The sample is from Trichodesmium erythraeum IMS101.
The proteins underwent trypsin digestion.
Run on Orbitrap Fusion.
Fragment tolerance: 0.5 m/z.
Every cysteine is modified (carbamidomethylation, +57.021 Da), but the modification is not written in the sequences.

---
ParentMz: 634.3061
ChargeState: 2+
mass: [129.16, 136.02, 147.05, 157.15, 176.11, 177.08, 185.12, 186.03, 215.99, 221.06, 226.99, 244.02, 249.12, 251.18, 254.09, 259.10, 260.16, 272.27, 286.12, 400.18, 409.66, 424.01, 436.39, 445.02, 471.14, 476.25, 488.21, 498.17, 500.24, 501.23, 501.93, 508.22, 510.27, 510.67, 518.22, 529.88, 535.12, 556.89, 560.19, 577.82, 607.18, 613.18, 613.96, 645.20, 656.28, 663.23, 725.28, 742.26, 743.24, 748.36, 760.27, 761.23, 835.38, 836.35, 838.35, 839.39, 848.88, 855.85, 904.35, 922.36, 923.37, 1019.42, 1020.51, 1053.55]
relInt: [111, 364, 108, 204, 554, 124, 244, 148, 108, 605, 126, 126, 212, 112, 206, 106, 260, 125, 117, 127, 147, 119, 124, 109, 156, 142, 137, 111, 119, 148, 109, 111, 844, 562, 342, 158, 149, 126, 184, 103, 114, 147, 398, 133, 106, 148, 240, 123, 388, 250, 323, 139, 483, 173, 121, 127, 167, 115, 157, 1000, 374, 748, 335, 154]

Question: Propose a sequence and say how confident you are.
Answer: FTPSSTEEEIK
P(correct): 99%

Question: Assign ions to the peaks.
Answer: [(129.16, "y1-H2O"), (147.05, "y1"), (221.06, "a2"), (249.12, "b2"), (260.16, "y2"), (500.24, "y4-H2O"), (501.23, "y4-NH3 or y9-H2O++"), (510.27, "y9++"), (518.22, "y4"), (748.36, "y6"), (835.38, "y7"), (836.35, "y7 13C"), (904.35, "y8-H2O"), (922.36, "y8"), (923.37, "y8 13C"), (1019.42, "y9"), (1020.51, "y9 13C")]

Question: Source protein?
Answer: Na-Ca exchanger/integrin-beta4 (Tery_3408, Q10Z15), residues 334 to 344.